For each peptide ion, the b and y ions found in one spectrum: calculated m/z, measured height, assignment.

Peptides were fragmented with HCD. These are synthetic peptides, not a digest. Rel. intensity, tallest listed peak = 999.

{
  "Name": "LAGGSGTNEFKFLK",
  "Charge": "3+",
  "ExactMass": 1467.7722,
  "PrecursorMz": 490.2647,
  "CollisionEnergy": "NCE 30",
  "x": [147.113, 185.128, 204.136, 242.150, 260.197, 407.265, 463.261, 513.785, 535.360, 542.295, 544.273, 585.811, 614.322, 642.833, 678.351, 682.429, 811.471, 925.514, 1026.562, 1083.583, 1209.590],
  "intensity": [357, 433, 20, 46, 147, 164, 123, 75, 72, 161, 35, 212, 200, 999, 620, 82, 82, 132, 54, 48, 37],
  "ann": ["y1", "b2", "y3^2", "b3", "y2", "y3", "y7^2", "y8^2", "y4", "y9^2", "b7", "y10^2", "y11^2", "y12^2", "y13^2", "y5", "y6", "y7", "y8", "y9", "b12"]
}

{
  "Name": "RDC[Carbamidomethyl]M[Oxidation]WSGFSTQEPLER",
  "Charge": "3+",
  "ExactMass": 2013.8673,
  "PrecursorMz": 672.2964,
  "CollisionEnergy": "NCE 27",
  "x": [175.119, 257.653, 272.135, 304.162, 383.144, 386.203, 417.246, 426.660, 432.166, 436.727, 455.171, 514.298, 528.705, 553.777, 572.221, 579.201, 643.341, 751.295, 765.281, 771.400, 852.313, 872.447, 909.334, 959.479, 1056.403, 1106.548, 1143.435, 1163.569, 1244.482, 1250.601],
  "intensity": [193, 141, 15, 50, 79, 70, 30, 49, 37, 66, 55, 999, 122, 25, 72, 221, 632, 48, 194, 576, 216, 393, 730, 487, 427, 48, 123, 155, 66, 41],
  "ann": ["y1", "y4^2", "b2", "y2", "b5^2", "y6^2", "y3", "b6^2", "b3", "y7^2", "b7^2", "y4", "b8^2", "y9^2", "b9^2", "b4", "y5", "b12^2", "b5", "y6", "b6", "y7", "b7", "y8", "b8", "y9", "b9", "y10", "b10", "y11"]
}

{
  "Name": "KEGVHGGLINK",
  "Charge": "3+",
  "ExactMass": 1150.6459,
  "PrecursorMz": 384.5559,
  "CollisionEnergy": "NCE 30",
  "x": [147.113, 244.166, 258.145, 261.156, 276.150, 301.187, 304.661, 315.166, 333.172, 369.716, 374.240, 389.714, 414.235, 419.251, 446.256, 447.761, 487.324, 503.277, 512.283, 544.345, 551.294, 601.367, 608.315, 665.337, 738.426, 778.421, 891.505],
  "intensity": [858, 48, 137, 999, 379, 12, 116, 40, 555, 898, 301, 568, 267, 56, 104, 350, 93, 506, 520, 199, 91, 765, 18, 166, 134, 384, 61],
  "ann": ["y1", "y4^2", "b2", "y2", "b5^2", "y6^2", "b6^2", "b3", "b7^2", "y7^2", "y3", "b8^2", "b4", "y8^2", "b9^2", "y9^2", "y4", "b10^2", "y10^2", "y5", "b5", "y6", "b6", "b7", "y7", "b8", "b9"]
}

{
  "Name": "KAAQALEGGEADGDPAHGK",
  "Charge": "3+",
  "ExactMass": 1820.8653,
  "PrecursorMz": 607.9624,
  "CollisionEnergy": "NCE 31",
  "x": [147.113, 200.139, 204.134, 255.145, 271.176, 292.182, 312.659, 356.703, 385.214, 398.683, 399.235, 412.230, 413.725, 434.201, 470.272, 478.246, 498.723, 509.283, 513.764, 527.233, 555.744, 571.278, 583.356, 599.789, 620.265, 624.310, 681.331, 712.399, 769.420, 796.358, 811.874, 826.442, 847.392, 867.396, 955.484, 996.438, 1026.521, 1053.460, 1110.481, 1141.548, 1239.524, 1313.597],
  "intensity": [40, 35, 175, 486, 54, 46, 51, 95, 56, 179, 84, 47, 57, 220, 312, 138, 26, 999, 31, 70, 89, 27, 407, 97, 84, 95, 489, 281, 129, 732, 58, 368, 51, 452, 436, 45, 73, 35, 136, 52, 42, 92],
  "ann": ["y1", "b2", "y2", "y5^2", "b3", "b6^2", "y6^2", "b7^2", "b8^2", "y8^2", "b4", "y4", "b9^2", "y9^2", "b5", "b10^2", "y10^2", "y5", "b11^2", "y11^2", "y12^2", "b12^2", "b6", "b13^2", "y13^2", "y6", "y7", "b7", "b8", "y8", "y17^2", "b9", "y18^2", "y9", "b10", "y10", "b11", "y11", "y12", "b12", "y13", "b14"]
}

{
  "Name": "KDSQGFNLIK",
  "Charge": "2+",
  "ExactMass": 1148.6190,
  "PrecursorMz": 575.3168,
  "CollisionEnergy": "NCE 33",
  "x": [147.113, 244.129, 260.197, 373.281, 389.180, 410.240, 445.722, 487.324, 663.310, 691.414, 777.353, 890.437, 906.504, 1003.521, 1021.531],
  "intensity": [999, 189, 503, 62, 74, 59, 99, 71, 99, 309, 488, 617, 449, 171, 508],
  "ann": ["y1", "b2", "y2", "y3", "b7^2", "y7^2", "b8^2", "y4", "b6", "y6", "b7", "b8", "y8", "b9", "y9"]
}

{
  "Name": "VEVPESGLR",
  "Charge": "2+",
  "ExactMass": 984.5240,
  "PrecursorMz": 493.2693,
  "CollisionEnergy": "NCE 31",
  "x": [175.119, 229.118, 288.203, 328.187, 329.680, 345.224, 379.214, 432.257, 561.299, 658.352, 757.420, 886.463],
  "intensity": [25, 795, 3, 46, 338, 9, 44, 112, 68, 999, 251, 58],
  "ann": ["y1", "b2", "y2", "b3", "y6^2", "y3", "y7^2", "y4", "y5", "y6", "y7", "y8"]
}

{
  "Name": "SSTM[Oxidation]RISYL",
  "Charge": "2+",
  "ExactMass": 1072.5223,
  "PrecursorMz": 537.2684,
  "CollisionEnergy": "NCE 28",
  "x": [132.102, 175.071, 295.165, 346.673, 382.197, 390.189, 450.236, 471.721, 493.752, 579.255, 651.382, 692.340, 779.372, 798.418, 899.466, 942.435, 986.498],
  "intensity": [724, 326, 810, 69, 82, 171, 168, 64, 24, 224, 190, 488, 999, 312, 491, 525, 61],
  "ann": ["y1", "b2", "y2", "b6^2", "y3", "b7^2", "y7^2", "b8^2", "y8^2", "b5", "y5", "b6", "b7", "y6", "y7", "b8", "y8"]
}